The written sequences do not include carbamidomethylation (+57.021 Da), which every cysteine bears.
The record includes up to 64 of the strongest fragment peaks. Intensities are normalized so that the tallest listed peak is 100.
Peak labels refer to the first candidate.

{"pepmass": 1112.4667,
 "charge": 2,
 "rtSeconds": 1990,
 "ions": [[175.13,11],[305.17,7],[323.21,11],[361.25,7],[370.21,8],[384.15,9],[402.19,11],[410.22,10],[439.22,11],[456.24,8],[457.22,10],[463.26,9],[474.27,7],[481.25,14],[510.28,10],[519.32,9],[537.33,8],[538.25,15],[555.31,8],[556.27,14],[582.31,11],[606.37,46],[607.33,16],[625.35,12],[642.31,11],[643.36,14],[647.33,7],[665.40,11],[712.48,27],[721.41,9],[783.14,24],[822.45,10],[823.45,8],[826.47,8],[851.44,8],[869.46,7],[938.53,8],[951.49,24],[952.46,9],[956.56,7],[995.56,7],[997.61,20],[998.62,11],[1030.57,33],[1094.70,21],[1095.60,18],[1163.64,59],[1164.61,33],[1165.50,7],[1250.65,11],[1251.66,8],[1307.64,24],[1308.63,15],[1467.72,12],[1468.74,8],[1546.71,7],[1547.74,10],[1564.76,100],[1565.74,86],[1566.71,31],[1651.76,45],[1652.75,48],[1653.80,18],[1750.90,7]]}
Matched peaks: y1 (175.13), y2 (361.25), b5-NH3 (370.21), b6-H2O (456.24), b6-NH3 (457.22), b6 (474.27), y4 (519.32), b7-H2O (555.31), b7-NH3 (556.27), y5 (606.37), y5 M+1 (607.33), b8-H2O (642.31), b8-NH3 (643.36), y6 (721.41), y14++ (783.14), y7 (822.45), y15++ (826.47), y8 (951.49), y8 M+1 (952.46), b11-H2O (956.56), y10 (1163.64), y10 M+1 (1164.61), y11 (1250.65), y11 M+1 (1251.66), y12 (1307.64), y12 M+1 (1308.63), y13 (1467.72), y13 M+1 (1468.74), y14-H2O (1546.71), y14-NH3 (1547.74), y14 (1564.76), y14 M+1 (1565.74), y15 (1651.76), y15 M+1 (1652.75), y16 (1750.90)
Proposed sequence: GNTGGSVSPCGSPDETDSGTWR
Conf.: firm, 99%
Mods: only the fixed ones
Molecular formula: C88H134N28O38S
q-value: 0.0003
Source protein: Uncharacterized protein (Tb11.01.6320, Q381W5)
Protein's organism: Trypanosoma brucei
Order taken from the database: G1-S6, P13-D14, G19-T20

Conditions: Species sampled: Trypanosoma brucei. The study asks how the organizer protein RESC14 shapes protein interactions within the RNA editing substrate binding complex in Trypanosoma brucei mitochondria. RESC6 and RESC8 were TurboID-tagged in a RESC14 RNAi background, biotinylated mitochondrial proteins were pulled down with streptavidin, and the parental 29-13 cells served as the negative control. Peptides were generated by digestion with trypsin. Instrument: Orbitrap Fusion Lumos (fragmentation by HCD). The fragment scans are low resolution (about ±0.5 m/z).